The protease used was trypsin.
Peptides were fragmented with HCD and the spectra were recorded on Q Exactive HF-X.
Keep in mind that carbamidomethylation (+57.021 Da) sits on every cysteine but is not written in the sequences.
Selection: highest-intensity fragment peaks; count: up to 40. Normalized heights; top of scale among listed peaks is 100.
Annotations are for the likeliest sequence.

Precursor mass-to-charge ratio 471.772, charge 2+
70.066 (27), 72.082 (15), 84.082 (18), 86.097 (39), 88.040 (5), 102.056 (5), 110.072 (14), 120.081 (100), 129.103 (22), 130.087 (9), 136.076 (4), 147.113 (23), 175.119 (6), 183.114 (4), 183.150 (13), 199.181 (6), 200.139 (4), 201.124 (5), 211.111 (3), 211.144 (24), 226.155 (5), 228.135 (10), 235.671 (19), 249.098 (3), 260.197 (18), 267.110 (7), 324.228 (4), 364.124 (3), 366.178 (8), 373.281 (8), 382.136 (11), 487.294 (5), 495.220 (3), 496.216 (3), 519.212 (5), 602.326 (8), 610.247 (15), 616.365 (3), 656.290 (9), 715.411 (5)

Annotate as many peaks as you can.
175.119 -> y1 +R; 602.326 -> y5; 715.411 -> y6 +I; 228.135 -> b2 +IN; 211.111 -> b2-17; 200.139 -> a2; 86.097 -> L/I immonium; 88.040 -> D immonium

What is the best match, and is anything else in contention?
INIDAIQR, high, 99%
Probably co-isolated: VEHEDPKEEGDFPLIK/4 at m/z 471.24, with 147.113 -> y1; 260.197 -> y2; 366.178 -> b3; 373.281 -> y3; 495.220 -> b4; 610.247 -> b5